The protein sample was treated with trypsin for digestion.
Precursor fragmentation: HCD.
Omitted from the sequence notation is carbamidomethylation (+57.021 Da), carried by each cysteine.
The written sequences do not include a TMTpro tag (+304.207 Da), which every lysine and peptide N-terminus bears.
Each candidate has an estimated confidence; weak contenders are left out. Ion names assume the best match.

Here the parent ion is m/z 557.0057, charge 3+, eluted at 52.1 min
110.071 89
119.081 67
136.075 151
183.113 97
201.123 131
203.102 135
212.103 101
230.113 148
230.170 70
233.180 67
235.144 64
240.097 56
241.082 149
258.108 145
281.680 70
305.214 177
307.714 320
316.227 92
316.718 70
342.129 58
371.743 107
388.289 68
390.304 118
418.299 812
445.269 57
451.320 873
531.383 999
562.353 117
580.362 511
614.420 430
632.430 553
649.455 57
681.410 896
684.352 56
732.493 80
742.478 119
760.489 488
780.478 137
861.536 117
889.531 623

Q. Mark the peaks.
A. 451.320 [y1] | 580.362 [y2] | 681.410 [y3] | 780.478 [y4] | 418.299 [b1] | 531.383 [b2] | 632.430 [b3] | 760.489 [b4] | 889.531 [b5] | 562.353 [y2-H2O] | 281.680 [y2-H2O^2+] | 614.420 [b3-H2O] | 742.478 [b4-H2O] | 390.304 [a1] | 732.493 [a4] | 861.536 [a5] | 183.113 [internal VT-H2O] | 201.123 [internal VT] | 212.103 [internal TQ-H2O] | 230.113 [internal TQ] | 240.097 [internal QE-H2O] | 258.108 [internal QE] | 305.214 [tag ion]

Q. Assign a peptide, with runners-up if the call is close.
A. LLTQEVTEK (very high, 99%)